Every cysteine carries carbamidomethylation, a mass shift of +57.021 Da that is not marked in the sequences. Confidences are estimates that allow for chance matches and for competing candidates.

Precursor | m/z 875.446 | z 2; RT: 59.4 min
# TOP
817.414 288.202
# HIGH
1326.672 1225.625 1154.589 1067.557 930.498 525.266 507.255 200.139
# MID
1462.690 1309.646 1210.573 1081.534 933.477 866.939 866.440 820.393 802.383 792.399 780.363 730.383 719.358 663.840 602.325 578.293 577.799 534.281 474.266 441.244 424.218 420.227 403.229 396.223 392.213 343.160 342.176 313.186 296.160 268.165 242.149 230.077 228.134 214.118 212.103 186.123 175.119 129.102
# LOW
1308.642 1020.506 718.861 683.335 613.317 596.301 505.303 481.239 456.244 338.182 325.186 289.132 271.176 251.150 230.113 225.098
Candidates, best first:
  (pyro)-QALQTASHLSQQADLR (high, 99%)
PTMs: cyclisation to pyroglutamate on the N-terminus | Molecular formula: C73H120N24O26 | Theoretical neutral mass: 1748.8806 Da | From protein: Dolichyl-diphosphooligosaccharide--protein glycosyltransferase subunit 2 (RPN2, P04844) | Position in protein: 163-178 | Measured neutral mass: 1748.877 Da | Residues whose order the peaks leave open: Q1-L3
Fragment matches: 175.119 -> y1 | 288.202 -> y2 | 403.229 -> y3 | 474.266 -> y4 | 602.325 -> y5 | 730.383 -> y6 | 817.414 -> y7 | 930.498 -> y8 | 1067.557 -> y9 | 534.281 -> y9++ | 1154.589 -> y10 | 577.799 -> y10++ | 1225.625 -> y11 | 613.317 -> y11++ | 1326.672 -> y12 | 663.840 -> y12++ | 296.160 -> b3 | 424.218 -> b4 | 525.266 -> b5 | 596.301 -> b6 | 683.335 -> b7 | 820.393 -> b8 | 933.477 -> b9 | 1020.506 -> b10 | 1462.690 -> b14 | 271.176 -> y2-NH3 | 1309.646 -> y12-NH3 | 718.861 -> y13-H2O++ | 719.358 -> y13-NH3++ | 507.255 -> b5-H2O | 578.293 -> b6-H2O | 802.383 -> b8-H2O | 268.165 -> a3 | 396.223 -> a4 | 792.399 -> a8 | 866.440 -> precursor-H2O++ | 866.939 -> precursor-NH3++ | 212.103 -> internal QT-H2O | 225.098 -> internal SH | 230.113 -> internal QT | 242.149 -> internal LQ | 251.150 -> internal HL | 313.186 -> internal ALQ | 338.182 -> internal SHL

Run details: Material from Homo sapiens was analysed. Experimental condition: clinical group: histologically normal; time: fetal; material: liver; extract: basic reversed-phase peptide fractionation; method: basic reversed-phase fractionation, LTQ Orbitrap Elite; fraction: 20. Fragmentation type: HCD.